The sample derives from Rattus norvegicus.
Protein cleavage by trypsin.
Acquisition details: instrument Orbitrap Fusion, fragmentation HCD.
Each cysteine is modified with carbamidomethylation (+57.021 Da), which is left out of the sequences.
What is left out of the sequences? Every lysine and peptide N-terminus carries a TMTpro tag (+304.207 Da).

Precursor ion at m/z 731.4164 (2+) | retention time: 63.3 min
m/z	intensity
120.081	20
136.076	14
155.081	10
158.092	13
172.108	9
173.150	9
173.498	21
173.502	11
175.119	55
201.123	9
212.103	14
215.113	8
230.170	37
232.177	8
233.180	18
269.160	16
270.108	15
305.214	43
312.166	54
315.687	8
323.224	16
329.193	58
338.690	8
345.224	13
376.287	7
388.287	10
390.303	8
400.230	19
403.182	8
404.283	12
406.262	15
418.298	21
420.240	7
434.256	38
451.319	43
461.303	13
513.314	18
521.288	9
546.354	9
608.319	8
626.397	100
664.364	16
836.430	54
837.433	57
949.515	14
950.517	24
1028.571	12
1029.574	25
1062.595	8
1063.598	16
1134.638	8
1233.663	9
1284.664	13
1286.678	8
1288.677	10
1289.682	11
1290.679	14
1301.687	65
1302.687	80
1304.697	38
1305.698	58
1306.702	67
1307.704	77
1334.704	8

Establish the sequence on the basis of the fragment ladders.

The precursor's neutral mass is 1460.818 Da, given m/z 731.4164 and charge 2+.

y ladder, starting at 19.018 for water plus a proton, read from the C-terminus:
y1 175.119: +156.101 = R
y3 329.193: +154.074 = tentatively G + P, order unknown
y4 400.230: +71.037 = A
y5 513.314: +113.084 = L/I
y6 626.397: +113.083 = L/I
y? 1028.571: +402.174 = unidentified residues
Interval from the last y ion to the full peptide (MH+): 433.25 = E with the terminal +304.21

b ladder (N-terminus first), start = proton (1.007):
b1 434.256: +433.249 = E with the terminal +304.21
b2 521.288: +87.032 = S
b3 608.319: +87.031 = S
b5 836.430: +228.111 = tentatively D + L/I, or E + V, or M + P, order unknown
b6 949.515: +113.085 = L/I
b7 1062.595: +113.080 = L/I

What the steps support is ESS<gap 228.111>LLA<gap 154.074>R; they leave the rest open. L = Leu or Ile.

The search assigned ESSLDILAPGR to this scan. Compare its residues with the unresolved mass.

The gap of 228.111 is LD, calculated 228.111.
The gap of 154.074 is PG, calculated 154.074.
Peptide mass: 1460.816 Da (calculated).

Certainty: high
Fragment assignments: 626.397 (y6), 329.193 (y3), 837.433 (b5 isotope), 175.119 (y1), 836.430 (b5), 312.166 (y3-NH3), 305.214 (whole tag), 434.256 (b1), 400.230 (y4), 513.314 (y5), 406.262 (a1), 949.515 (b6), 158.092 (y1-NH3), 1028.571 (y10), 521.288 (b2), 608.319 (b3), 215.113 (y2-NH3), 1062.595 (b7), 403.182 (internal SSLD)